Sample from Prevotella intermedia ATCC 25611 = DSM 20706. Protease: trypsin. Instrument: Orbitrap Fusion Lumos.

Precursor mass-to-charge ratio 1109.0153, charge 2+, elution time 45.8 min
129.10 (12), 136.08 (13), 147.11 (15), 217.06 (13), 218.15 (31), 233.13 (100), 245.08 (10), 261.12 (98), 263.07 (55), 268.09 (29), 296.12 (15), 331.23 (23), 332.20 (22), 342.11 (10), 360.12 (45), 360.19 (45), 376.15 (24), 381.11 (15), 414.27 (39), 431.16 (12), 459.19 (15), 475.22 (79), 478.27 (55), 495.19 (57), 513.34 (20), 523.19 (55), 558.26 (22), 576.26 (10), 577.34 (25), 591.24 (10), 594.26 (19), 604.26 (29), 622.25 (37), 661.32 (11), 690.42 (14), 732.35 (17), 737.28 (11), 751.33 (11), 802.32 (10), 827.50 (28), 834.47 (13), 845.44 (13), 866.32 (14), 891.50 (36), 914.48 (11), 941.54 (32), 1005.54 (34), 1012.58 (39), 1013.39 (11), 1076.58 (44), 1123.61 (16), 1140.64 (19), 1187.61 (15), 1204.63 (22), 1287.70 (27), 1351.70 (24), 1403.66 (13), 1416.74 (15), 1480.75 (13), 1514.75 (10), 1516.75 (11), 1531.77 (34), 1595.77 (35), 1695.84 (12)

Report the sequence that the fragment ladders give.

Neutral mass 2216.016 Da (precursor m/z 1109.0153, 2+).

y ladder as read from the C-terminus, with water plus a proton (19.018) as the base:
y1 147.11: +128.09 = K
y2 218.15: +71.04 = A
y3 331.23: +113.08 = L/I
y4 478.27: +147.04 = M(+15.99)
y5 577.34: +99.07 = V
y6 690.42: +113.08 = L/I
y8 834.47: +144.05 = a gap that may be G + S (this step gives no order)
y9 891.50: +57.03 = G
y10 1005.54: +114.04 = N
y11 1076.58: +71.04 = A
y12 1204.63: +128.05 = Q
y13 1351.70: +147.07 = F
y14 1480.75: +129.05 = E
y15 1595.77: +115.02 = D
Taking the last y ion from MH+ leaves 621.25 = an unassigned stretch

From a start of one proton (1.007), the b ions read from the N-terminal end:
b2 263.07: +262.06 = a gap that may be D + M(+15.99), or M + M (this step gives no order)
b3 360.12: +97.05 = P
b4 523.19: +163.07 = Y
b5 622.25: +99.06 = V
b6 737.28: +115.03 = D
b7 866.32: +129.04 = E
b8 1013.39: +147.07 = F

Together the steps give (262.06 Da)PYVDEFQANG(144.05 Da)LVM(ox)LAK, with each open stretch written as its mass. Mass does not tell L from I, so L stands for either.

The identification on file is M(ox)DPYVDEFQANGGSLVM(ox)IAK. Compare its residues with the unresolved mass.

- M(ox)D: calculated 262.062, observed 262.06
- GS: calculated 144.053, observed 144.05
The peptide's calculated mass is 2216.013 Da.

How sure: almost certain
Ions assigned: y1-H2O = 129.10 | Y immonium = 136.08 | y1 = 147.11 | y2 = 218.15 | b2 = 263.07 | b3-CH4SO = 296.12 | y3 = 331.23 | b3-H2O = 342.11 | b3 = 360.12 | internal-PYV = 360.19 | internal-DPY = 376.15 | y4-CH4SO = 414.27 | b4-CH4SO = 459.19 | internal-DPYV = 475.22 | y4 = 478.27 | a4 = 495.19 | y5-CH4SO = 513.34 | b4 = 523.19 | b5-CH4SO = 558.26 | y5 = 577.34 | a5 = 594.26 | internal-PYVDE = 604.26 | b5 = 622.25 | y6 = 690.42 | b6 = 737.28 | internal-PYVDEF = 751.33 | b7-CH4SO = 802.32 | y9-CH4SO = 827.50 | y8 = 834.47 | b7 = 866.32 | y9 = 891.50 | y10-CH4SO = 941.54 | y10 = 1005.54 | y11-CH4SO = 1012.58 | b8 = 1013.39 | y11 = 1076.58 | y12-CH4SO = 1140.64 | y12-NH3 = 1187.61 | y12 = 1204.63 | y13-CH4SO = 1287.70 | y13 = 1351.70 | y14-CH4SO = 1416.74 | y14 = 1480.75 | y15-CH4SO = 1531.77 | y15 = 1595.77